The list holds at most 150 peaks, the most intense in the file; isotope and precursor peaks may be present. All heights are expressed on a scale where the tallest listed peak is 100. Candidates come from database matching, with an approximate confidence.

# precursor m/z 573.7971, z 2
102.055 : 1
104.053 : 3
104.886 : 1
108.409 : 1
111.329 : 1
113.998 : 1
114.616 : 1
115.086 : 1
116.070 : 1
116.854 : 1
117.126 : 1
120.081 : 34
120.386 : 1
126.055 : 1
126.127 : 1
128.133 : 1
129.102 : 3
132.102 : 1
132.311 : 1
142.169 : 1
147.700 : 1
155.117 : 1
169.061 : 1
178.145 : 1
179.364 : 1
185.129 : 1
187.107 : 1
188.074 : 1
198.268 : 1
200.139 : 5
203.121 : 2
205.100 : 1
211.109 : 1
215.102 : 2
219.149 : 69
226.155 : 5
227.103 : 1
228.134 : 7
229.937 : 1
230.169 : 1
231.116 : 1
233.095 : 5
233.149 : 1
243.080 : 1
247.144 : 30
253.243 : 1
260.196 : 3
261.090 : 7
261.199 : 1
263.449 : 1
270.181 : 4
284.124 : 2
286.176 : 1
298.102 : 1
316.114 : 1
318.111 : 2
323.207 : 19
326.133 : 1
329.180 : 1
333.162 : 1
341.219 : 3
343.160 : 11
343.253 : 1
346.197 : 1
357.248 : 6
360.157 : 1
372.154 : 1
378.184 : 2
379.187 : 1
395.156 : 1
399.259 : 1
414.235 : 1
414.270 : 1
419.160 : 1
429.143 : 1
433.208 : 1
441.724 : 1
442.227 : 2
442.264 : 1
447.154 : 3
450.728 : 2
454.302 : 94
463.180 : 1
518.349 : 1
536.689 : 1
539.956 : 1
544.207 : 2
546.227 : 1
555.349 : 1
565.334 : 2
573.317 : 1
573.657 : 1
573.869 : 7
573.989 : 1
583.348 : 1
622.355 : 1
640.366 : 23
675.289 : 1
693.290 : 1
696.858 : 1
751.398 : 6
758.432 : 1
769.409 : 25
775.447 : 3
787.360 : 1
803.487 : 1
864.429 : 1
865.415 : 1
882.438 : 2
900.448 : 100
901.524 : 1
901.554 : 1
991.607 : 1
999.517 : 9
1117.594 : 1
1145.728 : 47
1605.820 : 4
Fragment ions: 102.055: imm. E; 104.053: imm. M; 120.081: imm. F; 132.102: y(1)+; 203.121: int(VM-CO); 219.149: a(2)+; 226.155: int(PK); 227.103: int(EP); 231.116: int(VM); 233.095: int(ME-CO); 243.080: int(ME-H2O); 247.144: b(2)+; 260.196: y(2)+; 261.090: int(ME); 261.199: y(2)+ iso1; 284.124: int(GEP); 298.102: int(EGE-H2O); 316.114: int(EGE); 318.111: int(MEG); 323.207: int(PPK); 357.248: y(3)+; 360.157: int(VME); 378.184: b(3)+; 379.187: b(3)+ iso1; 441.724: y(8)-H2O++; 447.154: int(MEGE); 450.728: y(8)++; 454.302: y(4)+; 565.334: y(5)-H2O+; 583.348: y(5)+; 622.355: y(6)-H2O+; 640.366: y(6)+; 693.290: b(6)+; 751.398: y(7)-H2O+; 769.409: y(7)+; 882.438: y(8)-H2O+; 900.448: y(8)+; 999.517: y(9)+
Sequence: FVMEGEPPKL
P(correct): 99%
Formula: C53H83N11O15S
Calculated monoisotopic mass: 1145.5791 Da
Precursor mass error: +0.5 ppm
Matched intensity: 78%
Bond coverage: 9 of 9
Neutral mass: 1145.580 Da
Stretches of unproven order: none

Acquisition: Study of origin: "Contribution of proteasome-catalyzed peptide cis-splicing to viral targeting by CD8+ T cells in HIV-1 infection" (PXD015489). Taxon: Homo sapiens. The sample: strain: CD4.221 HLA-C*03:03 transfectant; material: B cell line cells; treatment: HIV-1 NL4-3 infection; extract: HLA class I-bound peptides (W6/32 immunoprecipitation). No digest: the peptides were measured without adding a protease. Mass spectrometer used: Orbitrap Fusion Lumos.